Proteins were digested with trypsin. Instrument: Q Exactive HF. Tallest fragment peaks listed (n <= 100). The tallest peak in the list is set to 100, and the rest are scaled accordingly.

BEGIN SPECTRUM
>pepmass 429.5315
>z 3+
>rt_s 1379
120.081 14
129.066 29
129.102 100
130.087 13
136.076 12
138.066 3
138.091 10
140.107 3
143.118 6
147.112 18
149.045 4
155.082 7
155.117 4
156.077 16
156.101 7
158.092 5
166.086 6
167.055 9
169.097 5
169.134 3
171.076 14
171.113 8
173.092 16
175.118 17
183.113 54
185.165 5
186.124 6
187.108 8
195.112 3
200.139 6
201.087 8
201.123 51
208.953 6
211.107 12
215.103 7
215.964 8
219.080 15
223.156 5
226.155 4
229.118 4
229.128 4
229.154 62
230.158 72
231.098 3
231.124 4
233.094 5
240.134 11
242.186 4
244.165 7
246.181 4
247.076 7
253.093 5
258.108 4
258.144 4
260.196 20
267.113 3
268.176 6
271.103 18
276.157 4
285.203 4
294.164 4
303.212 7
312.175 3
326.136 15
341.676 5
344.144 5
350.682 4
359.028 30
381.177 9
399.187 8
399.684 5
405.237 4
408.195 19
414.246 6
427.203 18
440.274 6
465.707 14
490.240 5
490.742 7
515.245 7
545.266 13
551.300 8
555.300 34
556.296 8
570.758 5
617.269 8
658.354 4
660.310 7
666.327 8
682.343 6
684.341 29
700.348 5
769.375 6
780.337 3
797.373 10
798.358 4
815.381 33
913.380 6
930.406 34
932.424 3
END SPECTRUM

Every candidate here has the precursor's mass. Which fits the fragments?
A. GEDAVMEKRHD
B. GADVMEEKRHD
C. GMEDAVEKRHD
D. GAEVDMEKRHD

Final answer: D, GAEVDMEKRHD. Matching b and y ions: 6 for A, 5 for B, 4 for C and 11 for D.

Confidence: 0.99
Peak labels: 129.066 b2 | 253.093 y2-H2O | 258.108 b3 | 271.103 y2 | 326.136 int(EVD-H2O) | 344.144 int(EVD) | 399.187 y6-H2O^2 | 399.684 y6-NH3^2 | 408.195 y6^2 | 414.246 int(EKR) | 427.203 y3 | 465.707 y7^2 | 515.245 y8^2 | 551.300 int(EKRH) | 555.300 y4 | 570.758 y9-H2O^2 | 666.327 y5-H2O | 684.341 y5 | 797.373 y6-H2O | 798.358 y6-NH3 | 815.381 y6 | 913.380 y7-NH3 | 930.406 y7